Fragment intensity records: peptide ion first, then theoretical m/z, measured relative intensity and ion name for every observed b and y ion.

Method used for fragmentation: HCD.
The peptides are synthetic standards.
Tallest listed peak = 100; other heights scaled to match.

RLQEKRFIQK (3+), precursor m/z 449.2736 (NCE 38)
147.113 35 y1
199.629 2 b3²⁺
270.192 28 b2
275.171 2 y2
328.198 1 b5²⁺
388.255 2 y3
398.251 33 b3
406.248 100 b6²⁺
410.264 8 y6²⁺
479.783 55 b7²⁺
527.294 54 b4
536.325 57 b8²⁺
595.356 2 y9²⁺
600.354 48 b9²⁺
655.389 17 b5
691.425 9 y5
811.490 2 b6
948.562 3 y7

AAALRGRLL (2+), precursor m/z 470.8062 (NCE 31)
132.102 29 y1
143.081 100 b2
214.119 50 b3
245.186 14 y2
348.717 100 b7²⁺
399.769 14 y7²⁺
405.259 14 b8²⁺
435.288 7 y8²⁺
458.309 57 y4
483.304 14 b5

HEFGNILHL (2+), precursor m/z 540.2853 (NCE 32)
132.102 15 y1
267.109 60 b2
269.161 100 y2
382.245 15 y3
414.177 7 b3
474.738 15 b8²⁺
495.329 6 y4
585.242 30 b5
666.393 9 y6
698.326 52 b6
811.410 65 b7
813.462 28 y7
942.504 20 y8

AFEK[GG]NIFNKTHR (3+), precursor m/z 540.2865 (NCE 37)
175.119 58 y1
219.113 28 b2
312.178 34 y2
328.185 5 y5²⁺
348.155 3 b3
401.720 11 y6²⁺
413.226 61 y3
458.262 4 y7²⁺
515.283 12 y8²⁺
541.320 36 y4
590.293 6 b4
636.352 24 y9²⁺
655.363 85 y5
700.873 18 y10²⁺
704.336 6 b5
774.408 5 y11²⁺
802.432 100 y6
817.420 3 b6
915.516 29 y7
1029.559 54 y8

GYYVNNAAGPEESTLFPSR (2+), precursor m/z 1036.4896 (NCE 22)
175.119 3 y1
221.092 1 b2
359.204 98 y3
384.155 20 b3
483.224 11 b4
506.272 50 y4
597.267 4 b5
619.356 6 y5
711.310 7 b6
720.404 6 y6
782.347 16 b7
795.381 8 y15²⁺
807.436 13 y7
844.916 13 y16²⁺
853.384 19 b8
910.405 11 b9
926.447 13 y17²⁺
936.479 7 y8
1136.501 2 b11
1162.574 40 y10
1219.595 100 y11
1265.543 4 b12
1290.632 69 y12
1352.575 4 b13
1361.670 25 y13
1453.623 2 b14
1475.713 19 y14
1566.707 16 b15
1589.755 25 y15
1688.824 6 y16
1713.776 32 b16

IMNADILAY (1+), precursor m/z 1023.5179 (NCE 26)
245.132 4 b2
253.118 2 y2
359.175 11 b3
366.202 3 y3
430.212 12 b4
479.286 3 y4
545.239 84 b5
658.323 100 b6
771.407 45 b7
779.393 3 y7
842.444 43 b8

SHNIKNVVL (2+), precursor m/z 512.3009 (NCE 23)
132.102 7 y1
225.098 29 b2
231.170 18 y2
339.141 7 b3
397.219 36 b7²⁺
446.754 100 b8²⁺
452.225 11 b4
468.785 4 y8²⁺
572.377 4 y5
580.320 4 b5
685.461 4 y6
793.432 29 b7
799.504 25 y7
892.500 11 b8

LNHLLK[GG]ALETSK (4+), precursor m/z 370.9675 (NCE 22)
147.113 21 y1
168.100 7 y3²⁺
228.134 3 b2
232.621 2 y4²⁺
234.145 31 y2
239.642 2 b4²⁺
278.505 4 b6³⁺
289.163 6 y5²⁺
296.184 4 b5²⁺
302.184 6 b7³⁺
324.682 2 y6²⁺
335.193 100 y3
339.878 8 b8³⁺
365.193 29 b3
382.893 6 b9³⁺
417.253 22 b6²⁺
418.579 22 y10³⁺
445.586 3 b11³⁺
445.751 21 y7²⁺
452.772 34 b7²⁺
456.593 56 y11³⁺
464.235 90 y4
478.277 38 b4
502.293 6 y8²⁺
509.314 13 b8²⁺
558.835 3 y9²⁺
573.835 5 b9²⁺
577.319 31 y5
591.361 24 b5
627.364 11 y10²⁺
648.356 32 y6
833.499 6 b6
904.536 7 b7

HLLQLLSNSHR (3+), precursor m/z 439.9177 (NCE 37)
156.593 2 y2²⁺
175.119 38 y1
200.109 2 y3²⁺
246.650 5 b4²⁺
251.150 69 b2
257.130 1 y4²⁺
300.646 3 y5²⁺
312.178 10 y2
364.234 35 b3
399.210 16 y3
492.293 70 b4
513.253 23 y4
600.285 100 y5
605.377 27 b5
713.369 23 y6
718.461 1 b6
826.453 5 y7